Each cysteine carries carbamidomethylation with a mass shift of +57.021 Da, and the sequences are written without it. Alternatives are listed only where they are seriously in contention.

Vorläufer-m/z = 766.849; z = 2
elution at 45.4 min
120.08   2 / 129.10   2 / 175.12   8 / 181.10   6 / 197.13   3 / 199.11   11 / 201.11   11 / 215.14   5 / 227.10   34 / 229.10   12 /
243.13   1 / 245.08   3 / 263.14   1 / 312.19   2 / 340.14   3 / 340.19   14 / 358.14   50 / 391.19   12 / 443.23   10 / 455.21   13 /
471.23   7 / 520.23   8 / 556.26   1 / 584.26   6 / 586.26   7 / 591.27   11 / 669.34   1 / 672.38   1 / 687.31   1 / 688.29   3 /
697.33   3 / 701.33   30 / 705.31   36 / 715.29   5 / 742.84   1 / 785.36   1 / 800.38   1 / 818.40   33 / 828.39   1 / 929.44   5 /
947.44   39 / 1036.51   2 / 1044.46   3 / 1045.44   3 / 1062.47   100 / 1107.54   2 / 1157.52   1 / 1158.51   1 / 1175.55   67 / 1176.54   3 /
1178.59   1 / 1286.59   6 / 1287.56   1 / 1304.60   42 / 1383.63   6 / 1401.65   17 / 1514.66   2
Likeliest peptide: MPEIDELNAESER (confidence 99%)
Formula: C62H101N17O26S
Monoisotopic mass: 1531.6824 Da
Intensity explained: 95%
Bonds covered: 11 of 12
Taxon: Sordaria macrospora
Observed mass: 1531.683 Da
Fragment assignments: 175.12 y1; 199.11 internal PE-CO; 201.11 a2; 215.14 internal EI-CO; 227.10 internal PE; 229.10 b2; 243.13 internal EI; 245.08 internal DE; 340.14 b3-H2O; 340.19 internal PEI; 358.14 b3; 391.19 y3; 443.23 a4; 455.21 internal PEID; 471.23 b4; 520.23 y4; 584.26 internal PEIDE; 586.26 b5; 591.27 y5; 687.31 y6-H2O; 688.29 y6-NH3; 701.33 y12^2; 705.31 y6; 715.29 b6; 800.38 y7-H2O; 818.40 y7; 828.39 b7; 929.44 y8-H2O; 947.44 y8; 1044.46 y9-H2O; 1045.44 y9-NH3; 1062.47 y9; 1175.55 y10; 1286.59 y11-H2O; 1287.56 y11-NH3; 1304.60 y11; 1383.63 y12-H2O; 1401.65 y12

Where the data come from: This one is from Sordaria macrospora. Sample conditions: strain: R19027 (wild type); genotype: wild type; genome: PRJNA391581; material: mycelium; time: 7 days; medium: BMM liquid medium; method: trypsin digestion, pH 8. Peptides were produced with trypsin as the protease.